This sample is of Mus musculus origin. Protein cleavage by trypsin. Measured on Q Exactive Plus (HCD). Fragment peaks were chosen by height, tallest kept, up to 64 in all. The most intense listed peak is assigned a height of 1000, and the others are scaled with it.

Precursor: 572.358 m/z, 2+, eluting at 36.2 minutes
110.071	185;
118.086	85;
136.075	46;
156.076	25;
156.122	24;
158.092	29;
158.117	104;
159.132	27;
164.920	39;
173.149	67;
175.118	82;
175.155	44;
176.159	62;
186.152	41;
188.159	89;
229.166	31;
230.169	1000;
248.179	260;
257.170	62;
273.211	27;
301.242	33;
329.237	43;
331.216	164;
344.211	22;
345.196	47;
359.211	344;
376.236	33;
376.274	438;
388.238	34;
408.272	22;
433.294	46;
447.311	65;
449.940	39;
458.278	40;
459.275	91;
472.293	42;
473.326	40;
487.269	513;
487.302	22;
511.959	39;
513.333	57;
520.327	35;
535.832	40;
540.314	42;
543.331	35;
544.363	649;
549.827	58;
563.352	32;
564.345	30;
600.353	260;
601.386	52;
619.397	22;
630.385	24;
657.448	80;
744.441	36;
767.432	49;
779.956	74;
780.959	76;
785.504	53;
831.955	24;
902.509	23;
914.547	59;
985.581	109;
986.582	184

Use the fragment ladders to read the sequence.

Precursor at m/z 572.358 and 2+, hence neutral mass 1142.701 Da.

y series from the C-terminal end, starting value H2O + H+ (19.018):
y1 376.274: +357.256 = K(+229.16)
y2 433.294: +57.020 = G
y4 601.386: +168.092 = perhaps A + P (order unknown)
y6 785.504: +184.118 = perhaps A + L/I (order unknown)
From the final y ion to the full peptide (MH+): 358.20 = E with the terminal +229.16

Reading the b ions from the N-terminus, with a proton (1.007) as the start:
b1 359.211: +358.204 = E with the terminal +229.16
b2 472.293: +113.082 = L/I
b3 543.331: +71.038 = A

These steps get as far as (tmt)-ELA[168.092 Da]GK(tmt), leaving the gaps open. Read L as L or I.

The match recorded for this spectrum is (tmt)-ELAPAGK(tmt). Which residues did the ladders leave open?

The gap of 168.092 is PA, calculated 168.090.
Total: 1142.707 Da calculated, 1142.701 Da from the precursor.

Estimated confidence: 0.95
Annotation:
whole tag 230.169
y1 376.274
b1 359.211
a1 331.216
y6 785.504
y4 601.386
y2 433.294
b2 472.293
b3 543.331
precursor-H2O(2+) 563.352
y3-NH3 487.302